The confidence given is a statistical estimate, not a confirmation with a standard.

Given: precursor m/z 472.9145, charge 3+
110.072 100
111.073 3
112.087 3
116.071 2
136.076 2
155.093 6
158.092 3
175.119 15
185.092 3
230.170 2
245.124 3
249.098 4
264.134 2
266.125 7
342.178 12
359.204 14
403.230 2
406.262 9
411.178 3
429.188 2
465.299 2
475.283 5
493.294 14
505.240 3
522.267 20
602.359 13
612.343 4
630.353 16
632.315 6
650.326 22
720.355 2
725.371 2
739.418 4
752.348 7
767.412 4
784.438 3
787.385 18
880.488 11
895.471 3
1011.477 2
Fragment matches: 110.072 is imm H, 650.326 is y5, 522.267 is y4, 787.385 is y6, 630.353 is b3, 175.119 is y1, 493.294 is b2, 359.204 is y3, 602.359 is a3, 342.178 is y3-17, 406.262 is b1, 266.125 is HQ internal, 632.315 is y5-18, 475.283 is b2-18, 767.412 is b4, 739.418 is a4, 612.343 is b3-18, 112.087 is imm R-17, 895.471 is b5, 158.092 is y1-17, 111.073 is imm H 13C, 185.092 is PS internal, 245.124 is y2-17, 505.240 is y4-17, 136.076 is imm Y, 429.188 is HQY internal, 1011.477 is y8, 465.299 is a2
Peptide matches:
1. [+304.2071]-TSHHQYPSR (0.99)
Modifications: a TMTpro tag on the N-terminus
Elemental formula: C55[13C]7H94N18[15N]2O18
Theoretical neutral mass: 1415.7231 Da
Source protein: Androgen-induced gene 1 protein (AIG1, Q9NVV5)
Protein positions: 147-155
Organism: Homo sapiens
Neutral mass: 1415.722 Da
Order not fixed by the main ion series: P7-S8

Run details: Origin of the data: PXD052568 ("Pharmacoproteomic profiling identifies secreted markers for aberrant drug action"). Sample origin: Homo sapiens. Secretome or cell samples prepared by SP3 with trypsin/LysC digestion, TMT or TMTpro labelling, and high-pH reversed-phase fractionation. Nano-LC C18 (50 cm) separation, data-dependent HCD on Q Exactive or Orbitrap Fusion Lumos. Sample conditions: strain: HepaRG. Proteolysis was carried out with trypsin.